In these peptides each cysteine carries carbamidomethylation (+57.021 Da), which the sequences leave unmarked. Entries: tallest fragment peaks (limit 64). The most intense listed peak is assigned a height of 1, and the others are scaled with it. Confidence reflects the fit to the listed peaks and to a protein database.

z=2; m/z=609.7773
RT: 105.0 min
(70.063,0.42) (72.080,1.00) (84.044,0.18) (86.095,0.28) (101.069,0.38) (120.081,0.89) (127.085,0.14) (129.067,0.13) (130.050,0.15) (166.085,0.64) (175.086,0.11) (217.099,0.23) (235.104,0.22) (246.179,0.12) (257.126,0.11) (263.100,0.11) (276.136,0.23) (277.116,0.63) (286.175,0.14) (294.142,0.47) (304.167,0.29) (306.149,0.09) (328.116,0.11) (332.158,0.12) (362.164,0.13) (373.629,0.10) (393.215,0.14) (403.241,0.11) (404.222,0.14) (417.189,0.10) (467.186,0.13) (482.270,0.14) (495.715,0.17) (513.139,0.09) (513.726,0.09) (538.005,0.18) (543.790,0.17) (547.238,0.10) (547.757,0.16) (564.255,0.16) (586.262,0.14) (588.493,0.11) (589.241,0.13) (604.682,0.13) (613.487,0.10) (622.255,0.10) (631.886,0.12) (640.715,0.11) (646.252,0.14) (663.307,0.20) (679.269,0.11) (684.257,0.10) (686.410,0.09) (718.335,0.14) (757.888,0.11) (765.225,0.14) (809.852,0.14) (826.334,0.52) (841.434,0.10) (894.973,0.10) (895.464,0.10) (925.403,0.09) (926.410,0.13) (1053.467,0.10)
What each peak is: Imm-P 70.063, Imm-V 72.080, Imm-Q-NH3 84.044, Imm-Q 101.069, Imm-F 120.081, y1 166.085, a2 235.104, b2 263.100, y2-NH3 277.116, y2 294.142, a3 332.158, y3 393.215, b5 622.255, internal PDFGFV 663.307, b6 679.269, b7 826.334, b8 925.403, b9 1053.467
Possible peptides:
  FDPDFGFVQF | high
Precursor mass error: +0.6 ppm
Bonds covered: 6 of 9
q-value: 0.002
Taxon: Haloferax mediterranei
Cleavage: one end was not made by the enzyme

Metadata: The sample was taken from Haloferax mediterranei ATCC 33500. Recorded for this sample: strain: R-4 (ATCC 33500); material: membrane fraction (detergent micelles); genotype: wild type; treatment: anaerobic with 50 mM nitrate (denitrifying); time: 6 days anaerobic incubation; medium: 20% salt water with 0.5% yeast extract; extract: Triton X-100 solubilised membrane proteins; method: reversed-phase peptide LC, positive ESI QTOF, Auto MS/MS. Digested with trypsin. Peptides were fragmented with CID.